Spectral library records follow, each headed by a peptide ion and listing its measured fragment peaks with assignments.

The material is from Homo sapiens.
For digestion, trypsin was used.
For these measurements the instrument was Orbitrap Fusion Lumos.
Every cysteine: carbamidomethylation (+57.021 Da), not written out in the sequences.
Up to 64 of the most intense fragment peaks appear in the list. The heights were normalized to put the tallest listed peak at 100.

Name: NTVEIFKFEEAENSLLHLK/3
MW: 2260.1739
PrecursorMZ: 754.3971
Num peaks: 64
171.076 24
173.128 23 TV-28 internal
175.118 8
188.102 58 a2
198.087 31 b2-18
201.123 12 TV internal
215.138 11
216.097 56 b2
217.137 9
229.100 18
229.121 11
230.078 8
251.149 20 LH internal
260.197 15 y2
269.158 12
270.144 10
274.121 28
276.171 31 FK internal
297.155 28 b3-18
315.167 24 b3
342.204 8 VEI internal
359.213 11
387.207 20
397.255 44 y3
426.197 7 b4-18
444.210 17 b4
510.343 17 y4
538.260 13
573.282 15
623.426 14 y5
654.821 13 b11^2
666.371 7
686.366 7
710.457 16 y6
715.367 7 y12^2
724.326 53
748.729 10 parent-17^3
779.411 11 y13^2
779.916 16 y13^2 iso1
823.394 63
824.498 27 y7
830.434 11
844.436 7 y14-17^2
847.454 7
852.954 15 y14^2
853.448 28 y14^2 iso1
909.476 9 y15^2
909.994 23
936.480 63
953.538 22 y8
965.016 15 y16-18^2
974.015 49 y16^2
1015.045 9 y17-17^2
1023.541 32 y17^2
1024.564 56 y9
1025.582 18
1122.556 100
1153.620 25 y10
1235.620 14
1236.647 8
1282.662 30 y11
1412.725 9 y12-17
1429.728 39 y12
1557.816 10 y13
How sure: very high